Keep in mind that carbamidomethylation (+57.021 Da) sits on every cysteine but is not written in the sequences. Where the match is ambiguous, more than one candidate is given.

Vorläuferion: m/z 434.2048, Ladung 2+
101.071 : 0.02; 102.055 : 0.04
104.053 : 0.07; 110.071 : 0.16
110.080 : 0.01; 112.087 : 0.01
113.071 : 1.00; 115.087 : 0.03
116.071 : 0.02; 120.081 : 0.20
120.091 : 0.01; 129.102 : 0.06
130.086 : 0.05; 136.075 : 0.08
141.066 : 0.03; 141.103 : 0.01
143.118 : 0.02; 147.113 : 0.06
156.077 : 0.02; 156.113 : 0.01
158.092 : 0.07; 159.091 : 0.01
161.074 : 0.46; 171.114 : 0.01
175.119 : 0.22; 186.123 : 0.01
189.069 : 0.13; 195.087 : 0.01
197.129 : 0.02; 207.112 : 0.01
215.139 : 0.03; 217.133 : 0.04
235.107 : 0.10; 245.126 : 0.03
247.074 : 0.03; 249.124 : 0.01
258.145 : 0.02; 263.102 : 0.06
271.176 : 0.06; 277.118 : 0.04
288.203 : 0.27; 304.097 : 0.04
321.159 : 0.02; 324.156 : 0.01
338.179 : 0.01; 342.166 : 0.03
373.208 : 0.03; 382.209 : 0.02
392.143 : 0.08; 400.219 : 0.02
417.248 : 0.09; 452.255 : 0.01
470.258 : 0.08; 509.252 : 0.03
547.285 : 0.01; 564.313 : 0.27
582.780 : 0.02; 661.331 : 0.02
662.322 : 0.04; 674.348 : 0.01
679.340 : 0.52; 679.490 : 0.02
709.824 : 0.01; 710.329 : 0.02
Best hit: GMDFEIR
Conf.: very high
PTMs: none; Formula: C37H58N10O12S; Bond coverage: 5 of 6; From protein: Stringent starvation protein A (sspA, Q1LIC7); Protein positions: 24-30
Labelled peaks: 102.055 imm(E), 104.053 imm(M), 112.087 imm(R-NH3), 120.081 imm(F), 158.092 y1-NH3, 161.074 a2, 175.119 y1, 189.069 b2, 235.107 internal DF-CO, 247.074 internal MD, 249.124 internal FE-CO, 263.102 internal DF, 271.176 y2-NH3, 277.118 internal FE, 288.203 y2, 304.097 b3, 392.143 internal DFE, 400.219 y3-NH3, 417.248 y3, 547.285 y4-NH3, 564.313 y4, 661.331 y5-H2O, 679.340 y5

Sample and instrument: The sample analysed here came from Cupriavidus metallidurans CH34. Conditions of this sample: medium: Tris-buffered mineral salt medium with sodium gluconate. Protein digestion was performed with trypsin. The measurements used Orbitrap Exploris 480 as the mass spectrometer and HCD for fragmentation.